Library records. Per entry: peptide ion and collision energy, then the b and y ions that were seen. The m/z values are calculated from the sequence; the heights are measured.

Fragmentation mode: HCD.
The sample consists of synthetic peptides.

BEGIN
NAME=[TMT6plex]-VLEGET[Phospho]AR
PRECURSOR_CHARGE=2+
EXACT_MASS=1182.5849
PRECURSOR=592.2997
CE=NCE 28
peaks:
[175.119, 33] (y(1)+),
[246.156, 100] (y(2)+),
[329.239, 22] (b(1)+),
[427.170, 2] (y(3)+),
[442.323, 9] (b(2)+),
[571.365, 22] (b(3)+),
[613.234, 8] (y(5)+),
[628.387, 3] (b(4)+),
[757.429, 24] (b(5)+),
[855.361, 5] (y(7)+),
[938.443, 2] (b(6)+),
[1009.480, 2] (b(7)+)
END

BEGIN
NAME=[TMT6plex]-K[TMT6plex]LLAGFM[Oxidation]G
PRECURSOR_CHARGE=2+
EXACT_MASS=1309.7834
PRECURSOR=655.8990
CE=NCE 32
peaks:
[223.075, 27] (y(2)+),
[370.143, 6] (y(3)+),
[427.165, 3] (y(4)+),
[442.820, 41] (b(4)++),
[471.331, 43] (b(5)++),
[498.202, 4] (y(5)+),
[544.865, 100] (b(6)++),
[587.428, 12] (b(1)+),
[611.286, 1] (y(6)+),
[618.383, 43] (b(7)++),
[700.512, 9] (b(2)+),
[724.370, 1] (y(7)+),
[813.596, 13] (b(3)+),
[884.633, 12] (b(4)+),
[941.655, 10] (b(5)+),
[1088.723, 9] (b(6)+)
END

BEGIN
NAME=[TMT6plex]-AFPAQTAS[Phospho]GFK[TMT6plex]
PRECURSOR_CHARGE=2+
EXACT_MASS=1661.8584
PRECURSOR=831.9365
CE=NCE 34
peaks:
[301.207, 68] (b(1)+),
[376.276, 100] (y(1)+),
[448.276, 77] (b(2)+),
[523.344, 9] (y(2)+),
[545.328, 3] (b(3)+),
[580.366, 21] (y(3)+),
[616.366, 8] (b(4)+),
[744.424, 11] (b(5)+),
[845.472, 8] (b(6)+),
[916.509, 4] (b(7)+)
END

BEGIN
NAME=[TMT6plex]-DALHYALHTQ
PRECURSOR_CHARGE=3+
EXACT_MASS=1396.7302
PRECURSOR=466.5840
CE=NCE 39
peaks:
[147.076, 24] (y(1)+),
[248.124, 15] (y(2)+),
[333.692, 69] (b(4)++),
[345.197, 29] (b(1)+),
[385.183, 9] (y(3)+),
[415.224, 40] (b(5)++),
[416.234, 83] (b(2)+),
[450.742, 42] (b(6)++),
[498.267, 2] (y(4)+),
[507.285, 4] (b(7)++),
[529.318, 100] (b(3)+),
[569.304, 3] (y(5)+),
[666.377, 21] (b(4)+),
[732.367, 2] (y(6)+),
[829.441, 5] (b(5)+),
[900.478, 8] (b(6)+),
[1013.562, 3] (b(7)+)
END

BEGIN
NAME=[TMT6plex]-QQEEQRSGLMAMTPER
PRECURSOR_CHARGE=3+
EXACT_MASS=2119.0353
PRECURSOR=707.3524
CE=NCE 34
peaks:
[175.119, 75] (y(1)+),
[358.229, 22] (b(1)+),
[401.214, 10] (y(3)+),
[486.287, 10] (b(2)+),
[502.262, 5] (y(4)+),
[514.770, 17] (b(6)++),
[558.286, 5] (b(7)++),
[615.330, 28] (b(3)+),
[633.302, 11] (y(5)+),
[643.339, 11] (b(9)++),
[688.842, 100] (y(12)++),
[704.340, 26] (y(6)+),
[708.859, 15] (b(10)++),
[744.373, 98] (b(4)+),
[753.364, 28] (y(13)++),
[809.898, 36] (b(12)++),
[817.885, 6] (y(14)++),
[835.380, 19] (y(7)+),
[860.421, 47] (b(13)++),
[872.431, 8] (b(5)+),
[881.914, 10] (y(15)++),
[908.948, 4] (b(14)++),
[973.469, 39] (b(15)++),
[1005.486, 9] (y(9)+),
[1092.518, 15] (y(10)+)
END

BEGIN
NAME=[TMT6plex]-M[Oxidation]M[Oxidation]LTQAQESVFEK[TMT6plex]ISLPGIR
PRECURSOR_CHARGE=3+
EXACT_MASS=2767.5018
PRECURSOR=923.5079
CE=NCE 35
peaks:
[175.119, 74] (y(1)+),
[288.203, 5] (y(2)+),
[377.206, 21] (b(1)+),
[442.277, 100] (y(4)+),
[555.361, 26] (y(5)+),
[556.871, 42] (y(8)++),
[621.393, 16] (y(9)++),
[637.325, 11] (b(3)+),
[642.393, 58] (y(6)+),
[694.927, 42] (y(10)++),
[744.461, 16] (y(11)++),
[755.477, 42] (y(7)+),
[787.977, 47] (y(12)++),
[852.498, 21] (y(13)++),
[916.528, 21] (y(14)++),
[952.046, 32] (y(15)++),
[1016.075, 42] (y(16)++),
[1066.599, 53] (y(17)++),
[1107.581, 5] (b(15)++),
[1112.735, 26] (y(8)+),
[1123.141, 26] (y(18)++),
[1196.659, 5] (y(19)++),
[1388.846, 47] (y(10)+),
[1487.915, 11] (y(11)+),
[1574.947, 21] (y(12)+),
[1703.989, 5] (y(13)+)
END

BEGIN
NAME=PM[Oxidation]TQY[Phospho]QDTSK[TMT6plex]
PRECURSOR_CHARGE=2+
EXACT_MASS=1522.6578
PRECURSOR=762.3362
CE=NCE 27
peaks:
[245.095, 100] (b(2)+),
[346.143, 40] (b(3)+),
[376.276, 47] (y(1)+),
[463.308, 51] (y(2)+),
[474.202, 38] (b(4)+),
[564.355, 93] (y(3)+),
[640.292, 22] (y(8)++),
[679.382, 53] (y(4)+),
[713.810, 47] (y(9)++),
[717.231, 31] (b(5)+),
[807.441, 59] (y(5)+),
[960.317, 25] (b(7)+),
[1050.471, 72] (y(6)+),
[1178.529, 20] (y(7)+),
[1279.577, 44] (y(8)+)
END

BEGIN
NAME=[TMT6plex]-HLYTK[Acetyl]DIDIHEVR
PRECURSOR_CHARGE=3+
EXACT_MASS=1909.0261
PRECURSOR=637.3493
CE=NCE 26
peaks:
[175.119, 12] (y(1)+),
[270.648, 24] (y(4)++),
[274.187, 29] (y(2)+),
[322.192, 6] (b(3)++),
[327.190, 26] (y(5)++),
[367.229, 15] (b(1)+),
[372.716, 5] (b(4)++),
[384.704, 14] (y(6)++),
[403.230, 20] (y(3)+),
[441.246, 31] (y(7)++),
[457.768, 13] (b(5)++),
[480.313, 28] (b(2)+),
[498.759, 8] (y(8)++),
[515.282, 100] (b(6)++),
[540.289, 50] (y(4)+),
[571.824, 9] (b(7)++),
[583.812, 13] (y(9)++),
[629.337, 71] (b(8)++),
[634.336, 26] (y(10)++),
[643.377, 35] (b(3)+),
[653.373, 29] (y(5)+),
[715.867, 5] (y(11)++),
[744.424, 18] (b(4)+),
[754.409, 11] (b(10)++),
[768.400, 62] (y(6)+),
[818.930, 19] (b(11)++),
[868.464, 7] (b(12)++),
[881.484, 20] (y(7)+),
[914.530, 6] (b(5)+),
[996.511, 37] (y(8)+),
[1029.557, 24] (b(6)+),
[1142.641, 4] (b(7)+),
[1166.616, 8] (y(9)+),
[1257.668, 9] (b(8)+),
[1267.664, 5] (y(10)+),
[1370.752, 3] (b(9)+)
END

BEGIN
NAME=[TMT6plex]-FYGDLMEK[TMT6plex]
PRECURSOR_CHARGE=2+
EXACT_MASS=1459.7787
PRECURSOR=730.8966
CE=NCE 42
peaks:
[376.276, 56] (y(1)+),
[377.239, 66] (b(1)+),
[505.318, 25] (y(2)+),
[540.302, 17] (b(2)+),
[597.323, 10] (b(3)+),
[636.359, 21] (y(3)+),
[712.350, 100] (b(4)+),
[749.443, 30] (y(4)+),
[825.434, 25] (b(5)+),
[864.470, 4] (y(5)+),
[921.491, 14] (y(6)+),
[956.475, 9] (b(6)+),
[1084.555, 10] (y(7)+),
[1085.517, 8] (b(7)+)
END

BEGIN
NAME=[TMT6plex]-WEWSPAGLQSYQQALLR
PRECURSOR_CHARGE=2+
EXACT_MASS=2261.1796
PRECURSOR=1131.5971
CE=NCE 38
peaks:
[175.119, 31] (y(1)+),
[288.203, 5] (y(2)+),
[401.287, 4] (y(3)+),
[416.250, 50] (b(1)+),
[472.324, 8] (y(4)+),
[545.292, 100] (b(2)+),
[600.383, 5] (y(5)+),
[728.441, 7] (y(6)+),
[731.371, 46] (b(3)+),
[818.403, 52] (b(4)+),
[891.505, 6] (y(7)+),
[978.537, 10] (y(8)+),
[986.493, 11] (b(6)+),
[1043.515, 14] (b(7)+),
[1106.595, 10] (y(9)+),
[1156.599, 8] (b(8)+),
[1219.679, 6] (y(10)+),
[1276.701, 10] (y(11)+),
[1284.657, 7] (b(9)+),
[1347.738, 4] (y(12)+),
[1444.791, 43] (y(13)+),
[1531.823, 21] (y(14)+),
[1717.902, 12] (y(15)+),
[1846.945, 5] (y(16)+)
END

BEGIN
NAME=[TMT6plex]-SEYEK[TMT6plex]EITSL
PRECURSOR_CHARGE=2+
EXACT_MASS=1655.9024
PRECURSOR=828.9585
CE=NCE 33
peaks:
[219.134, 5] (y(2)+),
[317.202, 13] (b(1)+),
[320.182, 2] (y(3)+),
[446.245, 23] (b(2)+),
[548.308, 15] (b(5)++),
[609.308, 8] (b(3)+),
[612.829, 96] (b(6)++),
[669.371, 100] (b(7)++),
[719.895, 84] (b(8)++),
[738.351, 18] (b(4)+),
[763.411, 49] (b(9)++),
[919.566, 12] (y(6)+),
[1048.609, 5] (y(7)+),
[1095.609, 2] (b(5)+),
[1211.672, 8] (y(8)+),
[1224.651, 3] (b(6)+),
[1337.735, 2] (b(7)+),
[1340.715, 5] (y(9)+)
END

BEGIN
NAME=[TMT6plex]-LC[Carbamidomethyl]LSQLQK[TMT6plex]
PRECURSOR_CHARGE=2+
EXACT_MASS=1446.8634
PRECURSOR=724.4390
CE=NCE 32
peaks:
[343.254, 100] (b(1)+),
[376.276, 98] (y(1)+),
[503.285, 82] (b(2)+),
[504.334, 68] (y(2)+),
[553.315, 2] (y(7)++),
[616.369, 52] (b(3)+),
[617.418, 50] (y(3)+),
[703.401, 46] (b(4)+),
[745.477, 35] (y(4)+),
[831.460, 69] (b(5)+),
[832.509, 99] (y(5)+),
[944.544, 51] (b(6)+),
[945.593, 59] (y(6)+),
[1072.602, 44] (b(7)+),
[1105.624, 85] (y(7)+)
END

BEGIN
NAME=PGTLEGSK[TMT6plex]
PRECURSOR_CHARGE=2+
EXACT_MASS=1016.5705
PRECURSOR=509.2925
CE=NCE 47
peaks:
[155.081, 100] (b(2)+),
[256.129, 76] (b(3)+),
[369.213, 2] (b(4)+),
[376.276, 33] (y(1)+),
[463.308, 25] (y(2)+),
[520.329, 92] (y(3)+),
[649.372, 52] (y(4)+),
[762.456, 12] (y(5)+),
[863.504, 3] (y(6)+),
[920.525, 8] (y(7)+)
END

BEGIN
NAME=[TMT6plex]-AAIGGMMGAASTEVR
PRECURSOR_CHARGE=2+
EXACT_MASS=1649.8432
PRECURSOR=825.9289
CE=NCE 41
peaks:
[175.119, 72] (y(1)+),
[274.187, 66] (y(2)+),
[301.207, 88] (b(1)+),
[372.244, 100] (b(2)+),
[403.230, 7] (y(3)+),
[485.328, 28] (b(3)+),
[504.278, 5] (y(4)+),
[542.350, 17] (b(4)+),
[591.310, 4] (y(5)+),
[599.371, 35] (b(5)+),
[662.347, 5] (y(6)+),
[730.412, 47] (b(6)+),
[733.384, 5] (y(7)+),
[790.405, 12] (y(8)+),
[861.452, 11] (b(7)+),
[918.474, 18] (b(8)+),
[921.446, 6] (y(9)+),
[989.511, 11] (b(9)+),
[1052.486, 3] (y(10)+),
[1060.548, 5] (b(10)+),
[1109.508, 5] (y(11)+),
[1166.529, 20] (y(12)+),
[1279.613, 6] (y(13)+),
[1350.650, 9] (y(14)+)
END